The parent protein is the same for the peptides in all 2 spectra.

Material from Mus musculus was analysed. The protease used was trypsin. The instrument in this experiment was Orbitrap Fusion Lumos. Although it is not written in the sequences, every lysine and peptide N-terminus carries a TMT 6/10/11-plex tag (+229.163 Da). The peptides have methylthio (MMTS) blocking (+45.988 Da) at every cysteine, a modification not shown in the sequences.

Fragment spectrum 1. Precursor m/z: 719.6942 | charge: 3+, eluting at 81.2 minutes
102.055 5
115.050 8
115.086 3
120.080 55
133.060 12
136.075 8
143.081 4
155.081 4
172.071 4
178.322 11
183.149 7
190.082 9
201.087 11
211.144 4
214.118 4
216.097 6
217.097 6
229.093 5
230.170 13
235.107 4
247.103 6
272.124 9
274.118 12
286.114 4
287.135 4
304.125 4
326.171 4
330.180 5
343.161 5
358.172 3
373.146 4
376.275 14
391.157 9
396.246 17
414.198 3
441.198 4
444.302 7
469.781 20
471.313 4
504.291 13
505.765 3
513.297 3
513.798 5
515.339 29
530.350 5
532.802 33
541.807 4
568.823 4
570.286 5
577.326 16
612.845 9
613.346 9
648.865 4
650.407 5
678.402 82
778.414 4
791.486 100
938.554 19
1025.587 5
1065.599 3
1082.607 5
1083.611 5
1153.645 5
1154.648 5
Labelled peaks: y(2) +GG 133.060, y(3) +G 190.082, y(4) +G 247.103, y(5) +G 304.125, y(6) +S 391.157, b(2) +TL 444.302, b(3) +A 515.339, b(4) +Y 678.402, b(5) +L 791.486, b(6) +F 938.554, b(7) +S 1025.587, b(8) +G 1082.607, b(9) +A 1153.645, y(2)-H2O 115.050, y(3)-H2O 172.071, y(4)-H2O 229.093, y(6)-H2O 373.146, a(4) 650.407, int AA-CO 115.086, int AA 143.081, int AE 201.087, int AAA 214.118, int SGA 216.097, int AY 235.107, int AAE 272.124, int SGAA 287.135, int AAAE 343.161, imm. E 102.055, imm. F 120.080, imm. Y 136.075, whole tag 230.170, b(8) 13C 1083.611, b(9) 13C 1154.648
Hits:
- TLAYLFSGAAAAAEAESGGGGG	99%

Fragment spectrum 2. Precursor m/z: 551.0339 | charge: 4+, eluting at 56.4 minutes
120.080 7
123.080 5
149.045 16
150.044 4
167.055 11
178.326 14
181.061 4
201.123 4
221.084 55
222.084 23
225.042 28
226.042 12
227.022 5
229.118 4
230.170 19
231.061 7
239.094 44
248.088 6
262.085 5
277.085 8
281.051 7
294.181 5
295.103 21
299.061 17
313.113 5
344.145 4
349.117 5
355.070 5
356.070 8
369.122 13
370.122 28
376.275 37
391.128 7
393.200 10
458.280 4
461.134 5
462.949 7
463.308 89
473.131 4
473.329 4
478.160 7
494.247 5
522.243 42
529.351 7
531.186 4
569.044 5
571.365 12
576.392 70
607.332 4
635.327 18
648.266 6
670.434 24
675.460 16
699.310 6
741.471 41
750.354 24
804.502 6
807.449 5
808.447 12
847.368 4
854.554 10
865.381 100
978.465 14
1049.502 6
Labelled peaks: y(1) +K 376.275, y(2) +S 463.308, y(3) +I 576.392, y(4) +V 675.460, y(5) +E 804.502, b(1) +M[+31.9898] 393.200, b(2) +E 522.243, b(3) +I 635.327, b(4) +D 750.354, b(5) +D 865.381, b(6) +L 978.465, b(7) +A 1049.502, b(5)-H2O 847.368, a(2) 494.247, a(3) 607.332, int IS 201.123, int ID 229.118, int DD 231.061, int NM[+15.9949] 262.085, int M[+15.9949]E 277.085, int IDD 344.145, int SNM[+15.9949] 349.117, int NM[+15.9949]E 391.128, int SNM[+15.9949]E 478.160, whole tag 230.170
Hits:
- M[+31.9898]EIDDLASNM[+15.9949]EVISK	90%

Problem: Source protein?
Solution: Myosin-1 (Myh1, Q5SX40).